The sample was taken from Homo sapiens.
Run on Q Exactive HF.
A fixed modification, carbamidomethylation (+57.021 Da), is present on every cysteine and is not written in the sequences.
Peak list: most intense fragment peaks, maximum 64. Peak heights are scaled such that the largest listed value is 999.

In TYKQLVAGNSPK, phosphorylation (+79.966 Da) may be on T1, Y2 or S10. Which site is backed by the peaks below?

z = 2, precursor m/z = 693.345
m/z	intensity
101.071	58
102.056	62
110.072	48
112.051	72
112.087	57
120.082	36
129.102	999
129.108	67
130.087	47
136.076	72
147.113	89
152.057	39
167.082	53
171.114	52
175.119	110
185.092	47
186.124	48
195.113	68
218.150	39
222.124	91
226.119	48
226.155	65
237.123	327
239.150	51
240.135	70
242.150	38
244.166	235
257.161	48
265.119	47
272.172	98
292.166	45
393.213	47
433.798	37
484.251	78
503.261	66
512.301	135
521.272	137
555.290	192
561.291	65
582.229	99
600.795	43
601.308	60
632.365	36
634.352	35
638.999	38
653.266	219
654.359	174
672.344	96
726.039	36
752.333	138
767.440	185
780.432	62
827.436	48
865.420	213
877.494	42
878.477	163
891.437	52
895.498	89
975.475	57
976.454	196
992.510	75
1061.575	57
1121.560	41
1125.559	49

Take y6 at 653.266, y7 at 752.333 and y8 at 865.420: this evidence fits S10 and not Y2. S10 accounts for y6 at 653.266, y7 at 752.333 and y8 at 865.420, which T1 cannot do. The peptide is TYKQLVAGNS(ph)PK, with the modification on S10.

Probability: 99%
Peak annotations: 147.113 is y1 | 244.166 is y2 | 582.229 is y5 | 653.266 is y6 | 752.333 is y7 | 865.420 is y8 | 561.291 is y10++ | 265.119 is b2 | 393.213 is b3 | 521.272 is b4 | 634.352 is b5 | 129.102 is y1-H2O | 130.087 is y1-NH3 | 226.155 is y2-H2O | 484.251 is y5-H3PO4 | 555.290 is y6-H3PO4 | 654.359 is y7-H3PO4 | 767.440 is y8-H3PO4 | 895.498 is y9-H3PO4 | 975.475 is y9-H2O | 976.454 is y9-NH3 | 512.301 is y10-H3PO4++ | 503.261 is b4-H2O | 237.123 is a2 | 171.114 is int VA | 242.150 is int QL | 257.161 is int KQ | 292.166 is int YK | 101.071 is imm(Q) | 136.076 is imm(Y)